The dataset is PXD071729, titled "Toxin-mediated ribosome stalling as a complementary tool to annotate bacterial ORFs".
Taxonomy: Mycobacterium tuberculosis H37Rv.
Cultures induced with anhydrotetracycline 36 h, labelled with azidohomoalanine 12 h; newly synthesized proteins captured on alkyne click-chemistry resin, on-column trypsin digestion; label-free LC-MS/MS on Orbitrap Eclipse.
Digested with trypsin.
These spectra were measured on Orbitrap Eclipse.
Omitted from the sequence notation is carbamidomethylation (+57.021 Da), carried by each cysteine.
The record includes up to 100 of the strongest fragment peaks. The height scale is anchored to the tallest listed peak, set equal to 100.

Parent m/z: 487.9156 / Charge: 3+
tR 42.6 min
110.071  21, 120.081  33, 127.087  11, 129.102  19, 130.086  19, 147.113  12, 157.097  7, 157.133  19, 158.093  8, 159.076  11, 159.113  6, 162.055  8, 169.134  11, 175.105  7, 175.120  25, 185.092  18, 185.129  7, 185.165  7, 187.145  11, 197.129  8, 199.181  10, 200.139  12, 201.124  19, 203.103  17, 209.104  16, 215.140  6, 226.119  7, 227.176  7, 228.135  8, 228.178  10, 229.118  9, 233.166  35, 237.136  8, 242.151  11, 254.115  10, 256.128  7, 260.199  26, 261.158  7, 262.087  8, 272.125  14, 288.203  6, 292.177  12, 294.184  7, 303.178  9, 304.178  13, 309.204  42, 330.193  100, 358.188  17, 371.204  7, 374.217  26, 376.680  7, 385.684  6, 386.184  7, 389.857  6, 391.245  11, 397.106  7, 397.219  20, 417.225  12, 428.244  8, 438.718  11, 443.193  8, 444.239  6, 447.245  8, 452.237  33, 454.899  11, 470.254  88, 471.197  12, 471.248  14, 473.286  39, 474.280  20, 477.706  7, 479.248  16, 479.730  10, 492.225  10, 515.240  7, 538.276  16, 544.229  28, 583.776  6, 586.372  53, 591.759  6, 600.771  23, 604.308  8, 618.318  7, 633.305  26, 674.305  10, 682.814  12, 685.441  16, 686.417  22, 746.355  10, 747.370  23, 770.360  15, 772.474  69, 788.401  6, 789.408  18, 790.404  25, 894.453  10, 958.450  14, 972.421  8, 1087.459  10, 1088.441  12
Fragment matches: 110.07 = Imm-H | 120.08 = Imm-F | 129.10 = y1-H2O | 130.09 = y1-NH3 | 147.11 = y1 | 169.13 = a2 | 197.13 = b2 | 292.18 = b6-H2O 2+ | 294.18 = y2 | 479.73 = y8 2+ | 515.24 = y9 2+ | 538.28 = y4 | 583.78 = y10 2+ | 633.31 = y11 2+ | 894.45 = y8-CH4SO | 958.45 = y8
Interpretation: VPVHAPGEHPM[Oxidation]FK
Assignment confidence: highly likely
Runners-up: nothing close
Modifications: oxidation on M11
Calculated monoisotopic mass: 1460.7235 Da
Mass error: +1.0 ppm
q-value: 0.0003
Protein match: Ribonuclease E (rne, P71905)
Order not shown by the fragments: V1-P2, P6-H9, P10-M11
Probable co-eluting peptide: TTSVIVAGAR (2+), giving 175.12 = y1 | 203.10 = b2 | 303.18 = y3 | 374.22 = y4 | 473.29 = y5 | 586.37 = y6 | 685.44 = y7 | 772.47 = y8